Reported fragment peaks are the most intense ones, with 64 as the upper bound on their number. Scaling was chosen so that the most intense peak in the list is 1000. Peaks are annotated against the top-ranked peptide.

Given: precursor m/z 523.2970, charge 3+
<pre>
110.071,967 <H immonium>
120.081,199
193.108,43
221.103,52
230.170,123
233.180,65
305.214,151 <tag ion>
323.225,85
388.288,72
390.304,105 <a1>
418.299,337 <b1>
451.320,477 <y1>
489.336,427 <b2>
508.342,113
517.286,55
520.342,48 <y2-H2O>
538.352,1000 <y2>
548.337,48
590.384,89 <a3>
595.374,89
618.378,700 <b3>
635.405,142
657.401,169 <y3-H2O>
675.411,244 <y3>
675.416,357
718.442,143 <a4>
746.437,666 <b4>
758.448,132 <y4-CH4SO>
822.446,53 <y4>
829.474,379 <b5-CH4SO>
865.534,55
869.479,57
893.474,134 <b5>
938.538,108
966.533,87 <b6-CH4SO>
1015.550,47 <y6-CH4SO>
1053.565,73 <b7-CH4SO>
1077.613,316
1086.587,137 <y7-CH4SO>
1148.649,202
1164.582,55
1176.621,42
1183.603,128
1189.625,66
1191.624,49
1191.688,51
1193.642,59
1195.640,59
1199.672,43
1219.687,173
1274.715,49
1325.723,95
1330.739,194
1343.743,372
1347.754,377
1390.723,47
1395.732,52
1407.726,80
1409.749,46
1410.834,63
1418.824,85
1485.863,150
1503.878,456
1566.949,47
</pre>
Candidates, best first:
1. [TMTpro]-IAEQM[Oxidation]HSK[TMTpro] (99%)
Mods: a TMTpro tag on the N-terminus, oxidation on M5 and a TMTpro tag on K8
Elemental formula: C55[13C]14H116N14[15N]4O20S
Monoisotopic mass: 1566.8685 Da
Precursor error: +0.4 ppm
Intensity explained: 57%
Bonds covered: 7 of 7
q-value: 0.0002
Protein's organism: Rattus norvegicus
Residues whose order the peaks leave open: none

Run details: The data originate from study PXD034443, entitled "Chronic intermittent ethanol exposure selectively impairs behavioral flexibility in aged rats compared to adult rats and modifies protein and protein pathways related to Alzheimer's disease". The analysed material came from Rattus norvegicus. Recorded for this sample: material: hippocampus; time: young adult (8 weeks old at start); tmt mix: ethanol gavage and water gavage rats; fraction: 5. The enzyme used for digestion was trypsin. What were the spectra measured on? Q Exactive HF.